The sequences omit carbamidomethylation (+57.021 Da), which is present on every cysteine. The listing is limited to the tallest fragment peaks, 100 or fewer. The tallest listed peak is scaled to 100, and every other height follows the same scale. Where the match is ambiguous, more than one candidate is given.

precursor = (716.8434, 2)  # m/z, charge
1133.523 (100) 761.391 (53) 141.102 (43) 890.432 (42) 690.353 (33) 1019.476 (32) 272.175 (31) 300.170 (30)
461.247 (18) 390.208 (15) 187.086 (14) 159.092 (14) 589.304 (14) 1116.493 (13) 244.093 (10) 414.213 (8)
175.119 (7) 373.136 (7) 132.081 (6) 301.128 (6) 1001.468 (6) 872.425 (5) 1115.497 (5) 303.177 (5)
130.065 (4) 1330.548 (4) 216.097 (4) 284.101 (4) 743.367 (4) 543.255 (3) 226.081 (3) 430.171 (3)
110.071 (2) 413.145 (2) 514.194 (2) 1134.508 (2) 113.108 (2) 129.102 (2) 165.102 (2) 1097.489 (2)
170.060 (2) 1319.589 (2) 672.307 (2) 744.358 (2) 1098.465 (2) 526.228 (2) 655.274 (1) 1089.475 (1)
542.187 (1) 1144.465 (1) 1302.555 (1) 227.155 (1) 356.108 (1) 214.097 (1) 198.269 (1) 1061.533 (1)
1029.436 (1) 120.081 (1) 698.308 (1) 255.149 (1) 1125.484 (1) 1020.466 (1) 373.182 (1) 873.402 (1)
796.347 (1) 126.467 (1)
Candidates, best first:
1. LWNEEATQASQR, probability 0.99
PTMs: none
Calculated mass: 1431.6743 Da
Mass error: -1.4 ppm
Neutral mass: 1431.672 Da
Marked peaks: 175.119 [y1 +R]; 303.177 [y2 +Q]; 390.208 [y3 +S]; 461.247 [y4 +A]; 589.304 [y5 +Q]; 690.353 [y6 +T]; 761.391 [y7 +A]; 890.432 [y8 +E]; 1019.476 [y9 +E]; 1133.523 [y10 +N]; 1319.589 [y11 +W]; 300.170 [b2 +LW]; 414.213 [b3 +N]; 543.255 [b4 +E]; 373.182 [y3-NH3]; 744.358 [y7-NH3]; 872.425 [y8-H2O]; 873.402 [y8-NH3]; 1001.468 [y9-H2O]; 1115.497 [y10-H2O]; 1116.493 [y10-NH3]; 526.228 [b4-NH3]; 655.274 [b5-NH3]; 272.175 [a2]; 216.097 [internal SQ]; 226.081 [internal NE-H2O]; 244.093 [internal NE]; 301.128 [internal WN]; 373.136 [internal NEE]; 430.171 [internal WNE]; 159.092 [imm. W]

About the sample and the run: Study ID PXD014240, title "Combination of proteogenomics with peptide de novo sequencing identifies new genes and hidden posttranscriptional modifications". The analysed material came from Sordaria macrospora. Sample conditions: strain: R19027 (wild type); genotype: wild type; genome: PRJNA391581; material: mycelium; time: 7 days; medium: BMM liquid medium; method: trypsin digestion, pH 8. Protease for the digest: trypsin.